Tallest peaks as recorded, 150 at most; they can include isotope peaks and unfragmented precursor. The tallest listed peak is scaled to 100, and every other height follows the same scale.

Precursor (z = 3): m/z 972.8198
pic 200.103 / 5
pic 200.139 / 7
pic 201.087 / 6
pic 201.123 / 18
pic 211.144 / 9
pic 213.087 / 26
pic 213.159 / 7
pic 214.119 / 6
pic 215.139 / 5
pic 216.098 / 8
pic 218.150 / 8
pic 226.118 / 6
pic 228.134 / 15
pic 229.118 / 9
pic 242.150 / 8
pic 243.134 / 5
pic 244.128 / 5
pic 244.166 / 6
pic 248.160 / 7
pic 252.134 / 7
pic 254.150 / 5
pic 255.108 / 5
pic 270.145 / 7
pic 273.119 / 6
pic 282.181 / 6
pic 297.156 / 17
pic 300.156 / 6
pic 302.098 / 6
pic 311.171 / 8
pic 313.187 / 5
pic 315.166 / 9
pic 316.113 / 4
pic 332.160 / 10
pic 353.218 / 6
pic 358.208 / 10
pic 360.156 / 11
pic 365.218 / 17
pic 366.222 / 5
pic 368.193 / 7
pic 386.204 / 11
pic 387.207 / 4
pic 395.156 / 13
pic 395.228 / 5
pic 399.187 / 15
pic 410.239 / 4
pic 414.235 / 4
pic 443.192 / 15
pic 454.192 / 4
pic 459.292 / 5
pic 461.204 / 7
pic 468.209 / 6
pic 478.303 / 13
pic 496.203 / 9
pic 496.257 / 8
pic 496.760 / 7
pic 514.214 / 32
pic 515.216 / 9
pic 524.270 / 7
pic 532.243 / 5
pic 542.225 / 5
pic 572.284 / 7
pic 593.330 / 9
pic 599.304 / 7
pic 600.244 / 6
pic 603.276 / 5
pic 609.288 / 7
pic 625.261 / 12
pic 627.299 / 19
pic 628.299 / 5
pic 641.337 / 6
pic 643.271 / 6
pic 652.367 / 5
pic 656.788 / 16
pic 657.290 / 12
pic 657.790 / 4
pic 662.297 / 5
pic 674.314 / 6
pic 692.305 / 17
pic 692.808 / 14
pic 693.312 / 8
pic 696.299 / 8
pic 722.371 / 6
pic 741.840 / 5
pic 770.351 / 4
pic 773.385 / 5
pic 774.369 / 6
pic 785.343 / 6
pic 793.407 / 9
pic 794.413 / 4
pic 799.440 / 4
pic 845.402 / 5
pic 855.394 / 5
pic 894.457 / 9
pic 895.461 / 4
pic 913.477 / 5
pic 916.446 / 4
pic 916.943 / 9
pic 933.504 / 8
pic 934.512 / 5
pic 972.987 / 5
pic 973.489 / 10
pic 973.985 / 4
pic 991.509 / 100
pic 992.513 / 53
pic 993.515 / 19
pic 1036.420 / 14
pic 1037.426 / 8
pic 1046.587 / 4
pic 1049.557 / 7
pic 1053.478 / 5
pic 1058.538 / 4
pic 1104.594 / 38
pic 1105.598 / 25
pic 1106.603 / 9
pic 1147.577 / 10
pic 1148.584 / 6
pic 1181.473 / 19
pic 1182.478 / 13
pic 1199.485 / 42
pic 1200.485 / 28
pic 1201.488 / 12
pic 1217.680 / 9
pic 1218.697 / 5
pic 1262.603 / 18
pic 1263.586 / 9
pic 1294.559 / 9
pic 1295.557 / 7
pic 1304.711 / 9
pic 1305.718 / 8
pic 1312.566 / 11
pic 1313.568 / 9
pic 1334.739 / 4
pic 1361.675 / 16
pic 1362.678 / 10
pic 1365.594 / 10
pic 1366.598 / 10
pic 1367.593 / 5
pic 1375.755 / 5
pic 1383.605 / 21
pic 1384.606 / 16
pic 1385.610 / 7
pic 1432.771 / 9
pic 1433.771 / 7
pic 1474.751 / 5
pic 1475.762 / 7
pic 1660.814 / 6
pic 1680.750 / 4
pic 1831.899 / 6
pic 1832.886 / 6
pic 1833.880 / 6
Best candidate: QAPDFTAAAVLGNGEIVDSFNFKEFTK
Estimated probability: 90%
Could also be: none found
Mods: none
Chemical formula: C133H198N32O42
Calculated mass: 2915.4341 Da
Mass error: +1.2 ppm
Matched intensity: 13%
Cleavages seen: 14 of 26
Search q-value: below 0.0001
Protein: Thioredoxin peroxidase (VSAL_I2441, B6EK71)
Protein's organism: Aliivibrio salmonicida
Neutral mass: 2915.438 Da
Ion assignments:
1262.603 → y10
297.156 → b3
1361.675 → y11
395.156 → b4-NH3
1362.678 → y11 M+1
1147.577 → y9
916.943 → y16^2 M+1
248.160 → y2
1475.762 → y12 M+1
524.270 → y4
643.271 → b6-NH3
1831.899 → y16
785.343 → b8-NH3
1660.814 → y14
1148.584 → y9 M+1
855.394 → b9-H2O
395.228 → y3
652.367 → y5
542.225 → b5-NH3
200.103 → b2
1474.751 → y12
913.477 → y7
916.446 → y16^2
799.440 → y6

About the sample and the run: The sample under study is from Aliivibrio salmonicida LFI1238. Conditions of this sample: strain: LFI1238; medium: minimal medium with 1% beta-chitin as sole carbon source; time: mid-exponential phase. Digested with trypsin. Fragmentation: HCD; instrument: Q Exactive.